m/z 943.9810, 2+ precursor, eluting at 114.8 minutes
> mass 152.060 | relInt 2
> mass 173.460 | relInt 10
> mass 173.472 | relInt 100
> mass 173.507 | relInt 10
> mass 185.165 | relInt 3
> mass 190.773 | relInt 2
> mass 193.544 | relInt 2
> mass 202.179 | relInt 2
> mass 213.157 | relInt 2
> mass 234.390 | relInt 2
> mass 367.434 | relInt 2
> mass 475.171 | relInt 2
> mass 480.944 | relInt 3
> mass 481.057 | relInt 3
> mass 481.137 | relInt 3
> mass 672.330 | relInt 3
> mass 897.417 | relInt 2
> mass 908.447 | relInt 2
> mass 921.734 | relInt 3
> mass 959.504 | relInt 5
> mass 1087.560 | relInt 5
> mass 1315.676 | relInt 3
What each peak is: 1087.56 (y8), 959.50 (y7), 185.17 (a2), 1315.68 (y10), 213.16 (b2)
Best candidate: LVTEEDIQFYVQQFK (90%)
Modified residues: none | Chemical formula: C88H131N19O27 | Monoisotopic mass: 1885.9462 Da | Explained intensity: 10% | Backbone bonds with an ion: 4 of 14

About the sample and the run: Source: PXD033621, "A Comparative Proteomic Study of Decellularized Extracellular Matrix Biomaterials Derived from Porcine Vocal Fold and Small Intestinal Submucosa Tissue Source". Sample from Sus scrofa. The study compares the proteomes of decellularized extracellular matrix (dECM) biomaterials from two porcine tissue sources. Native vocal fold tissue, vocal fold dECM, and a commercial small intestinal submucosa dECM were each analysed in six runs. Sample conditions: material: vocal fold; treatment: native (not decellularized). Protein cleavage by trypsin. Data acquired on Orbitrap Fusion.